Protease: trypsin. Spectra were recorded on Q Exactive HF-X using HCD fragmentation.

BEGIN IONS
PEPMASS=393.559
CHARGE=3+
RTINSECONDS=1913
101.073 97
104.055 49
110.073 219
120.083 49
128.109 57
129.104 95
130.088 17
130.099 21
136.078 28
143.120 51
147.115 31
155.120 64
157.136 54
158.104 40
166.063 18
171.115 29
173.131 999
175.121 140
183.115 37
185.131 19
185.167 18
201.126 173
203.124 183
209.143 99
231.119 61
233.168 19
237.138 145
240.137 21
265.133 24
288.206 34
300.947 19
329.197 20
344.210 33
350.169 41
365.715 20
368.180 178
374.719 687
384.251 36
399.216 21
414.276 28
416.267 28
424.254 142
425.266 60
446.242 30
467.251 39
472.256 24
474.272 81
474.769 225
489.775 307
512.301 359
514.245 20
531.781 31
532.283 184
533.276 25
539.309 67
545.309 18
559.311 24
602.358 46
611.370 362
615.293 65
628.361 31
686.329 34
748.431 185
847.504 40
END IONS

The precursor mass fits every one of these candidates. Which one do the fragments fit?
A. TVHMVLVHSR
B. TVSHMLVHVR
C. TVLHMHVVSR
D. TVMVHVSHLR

Select D (TVMVHVSHLR). Series b and y, matched ions: 6 for A, 4 for B, 4 for C and 12 for D.

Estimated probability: 99%
Peaks accounted for: imm(M) (104.055); imm(H) (110.073); a2 (173.131); y1 (175.121); b2-H2O (183.115); b2 (201.126); int(VM-CO) (203.124); int(VH-CO) (209.143); int(VM) (231.119); int(VH) (237.138); y2 (288.206); y6-H2O++ (365.715); int(MVH) (368.180); y6++ (374.719); y7++ (424.254); y3 (425.266); int(VMVH) (467.251); y8++ (489.775); y4 (512.301); y9++ (539.309); y5 (611.370); y6 (748.431); y7 (847.504)